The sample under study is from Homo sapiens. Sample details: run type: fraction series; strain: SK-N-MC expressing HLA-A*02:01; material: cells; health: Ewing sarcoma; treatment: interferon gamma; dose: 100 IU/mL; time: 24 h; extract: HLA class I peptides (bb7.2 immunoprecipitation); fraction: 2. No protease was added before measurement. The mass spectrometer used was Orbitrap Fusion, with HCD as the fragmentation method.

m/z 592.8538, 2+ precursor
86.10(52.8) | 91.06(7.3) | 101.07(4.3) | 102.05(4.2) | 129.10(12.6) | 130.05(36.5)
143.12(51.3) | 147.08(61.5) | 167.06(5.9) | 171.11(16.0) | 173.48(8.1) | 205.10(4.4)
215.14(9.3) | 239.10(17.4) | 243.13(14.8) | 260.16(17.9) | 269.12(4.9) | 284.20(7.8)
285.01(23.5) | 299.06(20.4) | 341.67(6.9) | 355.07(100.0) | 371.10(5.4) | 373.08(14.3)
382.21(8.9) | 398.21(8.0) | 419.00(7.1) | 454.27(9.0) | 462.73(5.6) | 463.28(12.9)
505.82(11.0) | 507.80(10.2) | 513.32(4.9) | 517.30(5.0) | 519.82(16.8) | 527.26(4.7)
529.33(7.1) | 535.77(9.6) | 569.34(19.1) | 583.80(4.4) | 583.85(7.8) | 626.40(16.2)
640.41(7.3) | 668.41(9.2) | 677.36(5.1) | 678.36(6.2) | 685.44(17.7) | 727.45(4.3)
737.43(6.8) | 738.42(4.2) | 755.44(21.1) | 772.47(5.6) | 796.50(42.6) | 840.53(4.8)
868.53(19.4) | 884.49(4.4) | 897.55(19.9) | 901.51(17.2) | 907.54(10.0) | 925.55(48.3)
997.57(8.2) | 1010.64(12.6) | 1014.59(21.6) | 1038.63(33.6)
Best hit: GLLERVKELQ - almost certain
Molecular formula: C52H93N15O16; Explained intensity: 61%; Bonds covered: 8 of 9; Protein: Vigilin (HDLBP, Q00341); Species: Homo sapiens; Precursor neutral mass: 1183.693 Da
Matched peaks: y(1) (147.08); y(2) (260.16); y(4) (517.30); y(6) (772.47); y(7) (901.51); y(8) (1014.59); y(8)^2 (507.80); b(2) (171.11); b(3) (284.20); b(5) (569.34); b(6) (668.41); b(7) (796.50); b(8) (925.55); b(8)^2 (463.28); b(9) (1038.63); b(9)^2 (519.82); y(1)-NH3 (130.05); y(2)-NH3 (243.13); y(6)-NH3 (755.44); y(7)-NH3 (884.49); y(8)-NH3 (997.57); b(8)-H2O (907.54); b(8)-H2O^2 (454.27); a(2) (143.12); a(6) (640.41); a(8) (897.55); a(9) (1010.64); precursor-H2O^2 (583.85); internal ERVK (513.32); immonium L/I (86.10); immonium Q (101.07); immonium E (102.05)